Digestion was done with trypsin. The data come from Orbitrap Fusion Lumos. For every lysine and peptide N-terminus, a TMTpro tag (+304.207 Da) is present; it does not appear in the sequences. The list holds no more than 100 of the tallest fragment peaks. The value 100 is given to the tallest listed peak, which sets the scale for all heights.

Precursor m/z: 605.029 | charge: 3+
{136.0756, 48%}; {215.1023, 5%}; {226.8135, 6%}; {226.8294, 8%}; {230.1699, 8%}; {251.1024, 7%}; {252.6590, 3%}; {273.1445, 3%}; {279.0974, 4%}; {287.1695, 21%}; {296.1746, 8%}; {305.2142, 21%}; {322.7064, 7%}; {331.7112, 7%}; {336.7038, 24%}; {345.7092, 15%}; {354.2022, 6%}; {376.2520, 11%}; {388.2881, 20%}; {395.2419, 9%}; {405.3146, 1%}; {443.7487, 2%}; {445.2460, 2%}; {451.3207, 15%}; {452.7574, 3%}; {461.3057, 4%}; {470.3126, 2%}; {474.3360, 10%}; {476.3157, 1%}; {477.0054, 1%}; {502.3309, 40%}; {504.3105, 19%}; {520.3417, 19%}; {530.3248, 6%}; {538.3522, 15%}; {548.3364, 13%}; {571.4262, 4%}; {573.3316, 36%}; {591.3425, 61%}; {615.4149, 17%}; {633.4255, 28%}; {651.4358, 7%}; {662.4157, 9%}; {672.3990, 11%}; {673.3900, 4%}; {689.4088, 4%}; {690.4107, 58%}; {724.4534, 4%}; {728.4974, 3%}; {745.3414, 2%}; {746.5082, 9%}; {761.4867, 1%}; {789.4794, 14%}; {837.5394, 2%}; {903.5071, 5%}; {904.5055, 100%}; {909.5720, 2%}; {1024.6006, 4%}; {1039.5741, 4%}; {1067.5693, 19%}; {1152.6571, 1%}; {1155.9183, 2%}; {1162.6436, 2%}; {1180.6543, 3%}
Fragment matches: 136.0756 immonium Y, 215.1023 VD internal, 251.1024 DY-CO internal, 279.0974 DY internal, 305.2142 tag ion, 376.2520 b(1), 451.3207 y(1), 476.3157 a(2), 502.3309 y(2)-H2O, 504.3105 b(2), 520.3417 y(2), 573.3316 b(3)-H2O, 591.3425 b(3), 615.4149 y(3)-H2O, 633.4255 y(3), 662.4157 a(4), 672.3990 b(4)-H2O, 673.3900 b(4)-NH3, 690.4107 b(4), 728.4974 y(4)-H2O, 746.5082 y(4), 761.4867 a(5), 789.4794 b(5), 904.5055 b(6), 909.5720 y(5), 1024.6006 y(6), 1039.5741 a(7), 1067.5693 b(7), 1152.6571 a(8), 1162.6436 b(8)-H2O, 1180.6543 b(8)
Candidate sequences:
#1 AQSVVDYLIS[Dehydrated]K [0.80]